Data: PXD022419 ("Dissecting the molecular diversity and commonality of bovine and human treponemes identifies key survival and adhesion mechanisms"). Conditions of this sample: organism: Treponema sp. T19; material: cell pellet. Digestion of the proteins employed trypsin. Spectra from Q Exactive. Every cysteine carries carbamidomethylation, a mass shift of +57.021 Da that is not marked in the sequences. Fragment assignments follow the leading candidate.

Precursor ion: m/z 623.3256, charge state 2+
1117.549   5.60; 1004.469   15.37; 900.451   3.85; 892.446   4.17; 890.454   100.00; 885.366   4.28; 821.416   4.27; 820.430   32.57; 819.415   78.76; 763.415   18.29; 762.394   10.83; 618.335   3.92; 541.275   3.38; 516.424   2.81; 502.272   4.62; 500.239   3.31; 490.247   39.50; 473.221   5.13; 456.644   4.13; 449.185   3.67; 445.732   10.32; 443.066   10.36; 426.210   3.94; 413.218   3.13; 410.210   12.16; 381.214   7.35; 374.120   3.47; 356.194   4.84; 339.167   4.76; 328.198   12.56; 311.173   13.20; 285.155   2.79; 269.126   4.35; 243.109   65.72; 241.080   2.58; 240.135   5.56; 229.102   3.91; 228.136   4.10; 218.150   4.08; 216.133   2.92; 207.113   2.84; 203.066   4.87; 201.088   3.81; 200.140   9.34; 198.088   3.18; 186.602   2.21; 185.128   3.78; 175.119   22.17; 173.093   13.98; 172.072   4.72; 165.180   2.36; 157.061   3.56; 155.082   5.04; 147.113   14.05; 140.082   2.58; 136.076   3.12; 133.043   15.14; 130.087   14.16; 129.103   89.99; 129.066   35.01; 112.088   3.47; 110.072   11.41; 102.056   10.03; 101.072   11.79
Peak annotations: a2 = 101.07 | R-NH3 immonium = 112.09 | b2 = 129.07 | int(GN) = 172.07 | y1 = 175.12 | int(LA) = 185.13 | int(NL-CO) = 200.14 | int(SK) = 216.13 | int(NL) = 228.14 | int(PM) = 229.10 | b3 = 243.11 | int(GNL) = 285.16 | a4 = 328.20 | b4-NH3 = 339.17 | b4 = 356.19 | y8^2+ = 410.21 | y9^2+ = 445.73 | y4-NH3 = 473.22 | y4 = 490.25 | y10^2+ = 502.27 | b7 = 541.28 | y5 = 618.34 | y7 = 762.39 | y8 = 819.42 | y9 = 890.45
Candidates, best first:
#1 AGNLAGGSKPMSR, probability 0.99
Chemical formula: C50H88N18O17S; Mass error: +5.7 ppm; Intensity explained: 56%; Cleavages seen: 9 of 12; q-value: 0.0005; Measured neutral mass: 1244.637 Da